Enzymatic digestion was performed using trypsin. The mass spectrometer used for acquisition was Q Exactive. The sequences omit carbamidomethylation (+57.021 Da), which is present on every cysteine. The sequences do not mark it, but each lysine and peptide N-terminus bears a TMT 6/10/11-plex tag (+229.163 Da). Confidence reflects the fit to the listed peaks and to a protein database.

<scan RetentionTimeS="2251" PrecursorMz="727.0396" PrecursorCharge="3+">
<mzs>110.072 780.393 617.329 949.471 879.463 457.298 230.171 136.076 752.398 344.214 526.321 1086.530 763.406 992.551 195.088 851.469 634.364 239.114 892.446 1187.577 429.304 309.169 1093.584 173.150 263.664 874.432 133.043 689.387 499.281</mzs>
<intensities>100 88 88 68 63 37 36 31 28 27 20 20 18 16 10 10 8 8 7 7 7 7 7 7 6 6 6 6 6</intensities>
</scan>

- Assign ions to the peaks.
  634.364 = y3; 763.406 = y4; 892.446 = y5; 949.471 = y6; 1086.530 = y7; 1187.577 = y8; 344.214 = b1; 457.298 = b2; 617.329 = b3; 780.393 = b4; 879.463 = b5; 992.551 = b6; 309.169 = y3-NH3^2; 874.432 = y5-H2O; 429.304 = a2; 752.398 = a4; 851.469 = a5; 195.088 = int(HG); 239.114 = int(TH); 110.072 = immonium H; 133.043 = immonium C(cam); 136.076 = immonium Y; 230.171 = tag ion

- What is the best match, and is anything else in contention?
  #1 NICYVITHGEEKEE [very strong]